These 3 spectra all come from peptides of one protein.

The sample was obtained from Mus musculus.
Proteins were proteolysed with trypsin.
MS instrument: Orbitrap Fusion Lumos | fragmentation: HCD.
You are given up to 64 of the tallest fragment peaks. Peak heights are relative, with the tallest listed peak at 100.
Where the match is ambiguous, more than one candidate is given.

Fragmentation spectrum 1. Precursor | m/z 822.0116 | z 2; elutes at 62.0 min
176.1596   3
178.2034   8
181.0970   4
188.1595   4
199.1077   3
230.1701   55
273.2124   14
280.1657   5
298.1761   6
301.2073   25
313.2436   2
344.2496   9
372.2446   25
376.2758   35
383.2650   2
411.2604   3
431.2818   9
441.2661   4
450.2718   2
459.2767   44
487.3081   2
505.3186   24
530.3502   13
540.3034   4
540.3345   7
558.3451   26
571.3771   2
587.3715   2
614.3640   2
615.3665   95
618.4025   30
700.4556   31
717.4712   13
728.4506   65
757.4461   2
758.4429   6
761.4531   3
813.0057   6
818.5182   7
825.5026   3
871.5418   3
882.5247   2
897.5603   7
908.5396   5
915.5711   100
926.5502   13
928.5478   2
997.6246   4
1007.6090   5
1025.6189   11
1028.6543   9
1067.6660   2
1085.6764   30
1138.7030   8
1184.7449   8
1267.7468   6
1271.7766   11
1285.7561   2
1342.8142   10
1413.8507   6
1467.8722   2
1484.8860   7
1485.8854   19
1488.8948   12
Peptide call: [TMT6plex]-AASVGLPTVLEK[TMT6plex]
Confidence: 99%
Annotated peaks: 181.0970 -> internal PT-H2O | 199.1077 -> internal PT | 230.1701 -> intact tag | 273.2124 -> a1 | 280.1657 -> internal PTV-H2O | 298.1761 -> internal PTV | 301.2073 -> b1 | 344.2496 -> a2 | 372.2446 -> b2 | 376.2758 -> y1 | 411.2604 -> internal LPTV | 431.2818 -> a3 | 441.2661 -> b3-H2O | 459.2767 -> b3 | 487.3081 -> y2-H2O | 505.3186 -> y2 | 530.3502 -> a4 | 540.3034 -> internal PTVLE | 540.3345 -> b4-H2O | 558.3451 -> b4 | 587.3715 -> a5 | 615.3665 -> b5 | 618.4025 -> y3 | 700.4556 -> a6 | 717.4712 -> y4 | 728.4506 -> b6 | 813.0057 -> precursor-H2O^2 | 818.5182 -> y5 | 825.5026 -> b7 | 897.5603 -> y6-H2O | 908.5396 -> b8-H2O | 915.5711 -> y6 | 926.5502 -> b8 | 997.6246 -> a9 | 1007.6090 -> b9-H2O | 1025.6189 -> b9 | 1028.6543 -> y7 | 1067.6660 -> y8-H2O | 1085.6764 -> y8 | 1138.7030 -> b10 | 1184.7449 -> y9 | 1267.7468 -> b11 | 1271.7766 -> y10 | 1342.8142 -> y11

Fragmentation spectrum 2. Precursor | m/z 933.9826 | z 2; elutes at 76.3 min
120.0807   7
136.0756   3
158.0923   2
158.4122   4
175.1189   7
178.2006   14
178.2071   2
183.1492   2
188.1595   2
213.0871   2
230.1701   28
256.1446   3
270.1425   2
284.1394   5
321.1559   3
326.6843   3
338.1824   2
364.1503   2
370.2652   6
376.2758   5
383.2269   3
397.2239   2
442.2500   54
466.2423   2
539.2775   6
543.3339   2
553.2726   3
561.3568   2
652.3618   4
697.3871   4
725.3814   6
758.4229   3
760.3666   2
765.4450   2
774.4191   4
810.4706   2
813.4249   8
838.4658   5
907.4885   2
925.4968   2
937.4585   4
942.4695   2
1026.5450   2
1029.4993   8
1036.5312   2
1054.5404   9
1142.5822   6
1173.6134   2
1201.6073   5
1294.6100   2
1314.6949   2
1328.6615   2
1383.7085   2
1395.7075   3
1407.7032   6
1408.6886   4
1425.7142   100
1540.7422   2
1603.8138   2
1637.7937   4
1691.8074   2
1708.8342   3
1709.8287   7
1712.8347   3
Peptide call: [TMT6plex]-PDPWLSEFLSQYR
Confidence: 99%
Annotated peaks: 120.0807 -> immonium F | 136.0756 -> immonium Y | 158.0923 -> y1-NH3 | 175.1189 -> y1 | 213.0871 -> internal DP | 230.1701 -> intact tag | 256.1446 -> internal PW-CO | 284.1394 -> internal PW | 321.1559 -> y2-NH3 | 338.1824 -> y2 | 364.1503 -> internal SEF | 397.2239 -> internal PWL | 442.2500 -> b2 | 466.2423 -> y3 | 553.2726 -> y4 | 697.3871 -> a4 | 725.3814 -> b4 | 760.3666 -> internal PWLSEF | 810.4706 -> a5 | 813.4249 -> y6 | 838.4658 -> b5 | 907.4885 -> b6-H2O | 925.4968 -> b6 | 942.4695 -> y7 | 1026.5450 -> a7 | 1029.4993 -> y8 | 1036.5312 -> b7-H2O | 1054.5404 -> b7 | 1142.5822 -> y9 | 1173.6134 -> a8 | 1201.6073 -> b8 | 1314.6949 -> b9 | 1328.6615 -> y10 | 1383.7085 -> b10-H2O | 1407.7032 -> y11-H2O | 1408.6886 -> y11-NH3 | 1425.7142 -> y11 | 1540.7422 -> y12

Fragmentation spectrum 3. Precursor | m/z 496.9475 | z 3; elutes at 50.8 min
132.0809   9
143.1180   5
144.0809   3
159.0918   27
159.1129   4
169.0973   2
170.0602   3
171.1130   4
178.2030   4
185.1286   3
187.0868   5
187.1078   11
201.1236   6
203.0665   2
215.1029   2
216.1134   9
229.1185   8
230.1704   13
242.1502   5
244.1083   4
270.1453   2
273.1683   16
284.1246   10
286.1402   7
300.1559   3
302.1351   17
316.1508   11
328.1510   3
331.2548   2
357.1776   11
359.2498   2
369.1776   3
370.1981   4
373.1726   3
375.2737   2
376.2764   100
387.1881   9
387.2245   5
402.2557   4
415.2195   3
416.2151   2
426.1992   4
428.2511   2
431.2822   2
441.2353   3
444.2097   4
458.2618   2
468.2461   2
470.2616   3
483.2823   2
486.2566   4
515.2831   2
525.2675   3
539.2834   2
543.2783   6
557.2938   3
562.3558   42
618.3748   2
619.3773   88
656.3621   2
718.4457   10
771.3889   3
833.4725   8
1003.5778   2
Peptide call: VSDLAGLDVGWK[TMT6plex]
Confidence: 99%
Annotated peaks: 143.1180 -> internal GL-CO | 159.0918 -> immonium W | 159.1129 -> a2 | 169.0973 -> b2-H2O | 171.1130 -> internal GL | 185.1286 -> internal LA | 187.1078 -> b2 | 201.1236 -> internal DL-CO | 203.0665 -> internal SD | 215.1029 -> internal DV | 216.1134 -> internal GW-CO | 229.1185 -> internal DL | 230.1704 -> intact tag | 242.1502 -> internal LAG | 244.1083 -> internal GW | 273.1683 -> y2-NH3^2 | 284.1246 -> b3-H2O | 286.1402 -> internal GLD | 300.1559 -> internal DLA | 302.1351 -> b3 | 316.1508 -> internal SDL | 357.1776 -> internal DLAG | 359.2498 -> y1-NH3 | 376.2764 -> y1 | 387.1881 -> internal SDLA | 387.2245 -> a4 | 415.2195 -> b4 | 458.2618 -> a5 | 468.2461 -> b5-H2O | 486.2566 -> b5 | 515.2831 -> a6 | 525.2675 -> b6-H2O | 543.2783 -> b6 | 562.3558 -> y2 | 619.3773 -> y3 | 656.3621 -> b7 | 718.4457 -> y4 | 771.3889 -> b8 | 833.4725 -> y5 | 1003.5778 -> y7

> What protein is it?
Peroxisomal bifunctional enzyme (Ehhadh, Q9DBM2).

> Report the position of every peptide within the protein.
VSDLAGLDVGWK (516-527), PDPWLSEFLSQYR (587-599), AASVGLPTVLEK (662-673).

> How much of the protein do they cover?
Covered residues: 37/718 (5%).